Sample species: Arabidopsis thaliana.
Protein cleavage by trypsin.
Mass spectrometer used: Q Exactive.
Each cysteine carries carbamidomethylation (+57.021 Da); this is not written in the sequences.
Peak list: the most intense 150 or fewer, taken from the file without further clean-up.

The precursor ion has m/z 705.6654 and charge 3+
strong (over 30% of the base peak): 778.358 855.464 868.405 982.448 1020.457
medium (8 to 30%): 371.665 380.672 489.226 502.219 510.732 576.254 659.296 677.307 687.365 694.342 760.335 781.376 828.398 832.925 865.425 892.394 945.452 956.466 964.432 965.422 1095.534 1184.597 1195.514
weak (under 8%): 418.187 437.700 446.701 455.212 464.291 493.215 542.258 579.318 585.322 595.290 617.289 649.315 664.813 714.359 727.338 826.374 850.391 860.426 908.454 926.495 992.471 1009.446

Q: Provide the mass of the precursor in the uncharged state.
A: First m/z − 1.00728, then × 3: 2113.974 Da.

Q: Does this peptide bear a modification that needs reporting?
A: Yes, the peptide bears oxidation on M2.

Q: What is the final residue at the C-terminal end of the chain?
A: It is lysine (K).

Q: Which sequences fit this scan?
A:
#1 RM(ox)NASTTNQLNSSDDFLGK: 99%

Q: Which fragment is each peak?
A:
- y9, 982.448
- b9, 1020.457
- y8, 868.405
- b7, 778.358
- b8, 892.394
- b9^2, 510.732
- y10, 1095.534
- b6, 677.307
- y7, 781.376
- y9-H2O, 964.432
- b5, 576.254
- b8-CH4SO, 828.398
- b7-H2O^2, 380.672
- b6-H2O, 659.296
- b7-H2O, 760.335
- b4, 489.226
- y6, 694.342
- y9-NH3, 965.422
- b9-NH3^2, 502.219
- y4, 464.291
- b8-H2O^2, 437.700
- b3, 418.187
- y8-H2O, 850.391
- y5, 579.318
- b8^2, 446.701
- b7-CH4SO, 714.359
- a6, 649.315

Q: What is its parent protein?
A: Orf03 protein (orf03, Q38955), residues 297 to 315.

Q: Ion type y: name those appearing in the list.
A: y4, y5, y6, y7, y8, y9 and y10.